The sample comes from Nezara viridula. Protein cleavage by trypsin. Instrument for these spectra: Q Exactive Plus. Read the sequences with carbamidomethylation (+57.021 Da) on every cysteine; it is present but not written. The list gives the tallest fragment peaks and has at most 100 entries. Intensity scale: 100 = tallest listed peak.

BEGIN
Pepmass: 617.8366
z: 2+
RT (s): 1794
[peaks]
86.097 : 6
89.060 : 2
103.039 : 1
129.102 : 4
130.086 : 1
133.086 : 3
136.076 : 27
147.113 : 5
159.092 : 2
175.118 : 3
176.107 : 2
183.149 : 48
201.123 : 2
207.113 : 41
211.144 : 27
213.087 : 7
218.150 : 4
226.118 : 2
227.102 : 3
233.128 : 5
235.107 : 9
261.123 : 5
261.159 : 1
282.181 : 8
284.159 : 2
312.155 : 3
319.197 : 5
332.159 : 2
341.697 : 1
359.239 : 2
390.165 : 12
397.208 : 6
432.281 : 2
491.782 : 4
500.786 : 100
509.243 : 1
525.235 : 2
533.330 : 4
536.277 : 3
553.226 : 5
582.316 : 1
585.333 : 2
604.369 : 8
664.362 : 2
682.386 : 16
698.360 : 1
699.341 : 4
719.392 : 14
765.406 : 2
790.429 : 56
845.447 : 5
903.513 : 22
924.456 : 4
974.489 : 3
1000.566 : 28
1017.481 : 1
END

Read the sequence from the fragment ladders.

Converting the precursor at m/z 617.8366 (2+) to neutral mass gives 1233.659 Da.

From a start of water plus a proton (19.018), the y ions read from the C-terminal end:
y1 147.113: +128.095 = K
y2 218.150: +71.037 = A
y3 319.197: +101.047 = T
y4 432.281: +113.084 = L/I
y5 533.330: +101.049 = T
y6 604.369: +71.039 = A
y7 719.392: +115.023 = D
y8 790.429: +71.037 = A
y9 903.513: +113.084 = L/I
y10 1000.566: +97.053 = P
Last y -> MH+ (whole peptide): 234.10 = possibly A + Y, or F + S, or H + P (order not shown)

The b ions, taken from the N-terminus, build up from a proton (1.007):
b2 235.107: +234.100 = possibly A + Y, or F + S, or H + P (order not shown)
b3 332.159: +97.052 = P

Together the steps give [234.100 Da]PLADATLTAK, with each open stretch written as its mass. L = Leu or Ile.

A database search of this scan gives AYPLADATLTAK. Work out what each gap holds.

- AY: calculated 234.100, observed 234.100
The peptide's calculated mass is 1233.661 Da.

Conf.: 99%
Labelled peaks: 86.097 immonium L/I, 129.102 y1-H2O, 130.086 y1-NH3, 136.076 immonium Y, 147.113 y1, 183.149 internal PL-CO, 201.123 y2-NH3, 207.113 a2, 211.144 internal PL, 218.150 y2, 233.128 internal YP-CO, 235.107 b2, 261.123 internal YP, 282.181 internal PLA, 319.197 y3, 332.159 b3, 397.208 internal PLAD, 432.281 y4, 491.782 y10-H2O++, 500.786 y10++, 533.330 y5, 582.316 y11++, 604.369 y6, 719.392 y7, 790.429 y8, 903.513 y9, 1000.566 y10